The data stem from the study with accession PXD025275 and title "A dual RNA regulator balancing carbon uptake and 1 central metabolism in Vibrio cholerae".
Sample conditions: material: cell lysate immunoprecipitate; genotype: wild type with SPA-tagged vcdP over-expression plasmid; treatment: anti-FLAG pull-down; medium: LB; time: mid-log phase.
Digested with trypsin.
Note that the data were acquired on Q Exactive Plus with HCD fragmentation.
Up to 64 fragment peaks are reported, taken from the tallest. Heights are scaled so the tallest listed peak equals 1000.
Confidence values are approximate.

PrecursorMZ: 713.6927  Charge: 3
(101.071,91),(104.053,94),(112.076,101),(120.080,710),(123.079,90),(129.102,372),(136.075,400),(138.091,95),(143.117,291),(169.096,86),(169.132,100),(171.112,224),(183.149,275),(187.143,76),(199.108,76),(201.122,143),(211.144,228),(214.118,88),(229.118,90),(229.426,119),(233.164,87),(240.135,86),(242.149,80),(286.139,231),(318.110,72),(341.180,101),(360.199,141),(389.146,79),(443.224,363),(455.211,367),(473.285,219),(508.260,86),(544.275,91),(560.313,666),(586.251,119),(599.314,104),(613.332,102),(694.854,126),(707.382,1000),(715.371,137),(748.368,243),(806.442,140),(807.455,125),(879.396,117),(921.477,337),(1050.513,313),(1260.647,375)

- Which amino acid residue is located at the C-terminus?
  The residue is arginine (R).

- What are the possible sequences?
  AVDMAFLMPIEDVFSIQGR
Est. probability: 0.99

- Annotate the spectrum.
  707.38 [y6], 120.08 [F immonium], 560.31 [y5], 1260.65 [y11], 455.21 [internal PIED], 921.48 [y8], 1050.51 [y9], 143.12 [a2], 183.15 [internal PI-28], 748.37 [b7], 286.14 [b3], 211.14 [internal PI], 171.11 [b2], 473.29 [y4], 201.12 [internal SI], 360.20 [y3], 806.44 [y7], 879.40 [b8], 104.05 [M immonium], 101.07 [Q immonium], 242.15 [internal IQ], 318.11 [internal DMA]